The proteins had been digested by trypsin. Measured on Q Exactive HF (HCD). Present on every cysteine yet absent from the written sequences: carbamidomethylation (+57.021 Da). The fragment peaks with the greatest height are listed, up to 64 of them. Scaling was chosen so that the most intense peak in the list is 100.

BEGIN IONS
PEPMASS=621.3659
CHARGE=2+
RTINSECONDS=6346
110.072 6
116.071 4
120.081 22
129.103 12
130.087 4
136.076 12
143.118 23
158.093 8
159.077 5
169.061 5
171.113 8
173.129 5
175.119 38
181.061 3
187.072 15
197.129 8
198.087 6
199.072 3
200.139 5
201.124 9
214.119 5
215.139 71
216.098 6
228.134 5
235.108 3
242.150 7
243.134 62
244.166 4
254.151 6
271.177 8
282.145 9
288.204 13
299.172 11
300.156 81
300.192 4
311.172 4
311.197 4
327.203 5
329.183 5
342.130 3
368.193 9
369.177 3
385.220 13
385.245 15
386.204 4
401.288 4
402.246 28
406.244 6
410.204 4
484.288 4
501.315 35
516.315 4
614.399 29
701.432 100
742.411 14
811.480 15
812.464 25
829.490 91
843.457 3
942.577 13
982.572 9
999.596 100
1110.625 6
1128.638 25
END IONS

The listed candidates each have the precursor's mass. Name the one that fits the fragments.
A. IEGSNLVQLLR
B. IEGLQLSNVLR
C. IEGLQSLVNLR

IEGLQSLVNLR, labeled C. b and y ions matched in the spectrum: 8 for A, 10 for B and 12 for C.

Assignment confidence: very high, 99%
Peak assignments: internal-GL-CO = 143.118, y(1)-NH3 = 158.093, internal-EG-CO = 159.077, internal-EG-H2O = 169.061, internal-GL = 171.113, internal-SL-CO = 173.129, y(1) = 175.119, internal-EG = 187.072, internal-QS-H2O = 198.087, internal-NL-CO = 200.139, internal-SL = 201.124, internal-VN = 214.119, a(2) = 215.139, internal-QS = 216.098, internal-NL = 228.134, internal-LQ = 242.150, b(2) = 243.134, y(2)-NH3 = 271.177, b(3)-H2O = 282.145, y(2) = 288.204, internal-GLQ = 299.172, b(3) = 300.156, internal-SLV = 300.192, internal-LQS-H2O = 311.172, internal-LVN = 327.203, internal-LQS = 329.183, y(3)-NH3 = 385.220, internal-GLQS = 386.204, y(3) = 402.246, y(7)-H2O^2 = 406.244, y(4)-NH3 = 484.288, y(4) = 501.315, y(5) = 614.399, y(6) = 701.432, y(7)-H2O = 811.480, y(7)-NH3 = 812.464, y(7) = 829.490, y(8) = 942.577, y(9)-NH3 = 982.572, y(9) = 999.596, y(10)-H2O = 1110.625, y(10) = 1128.638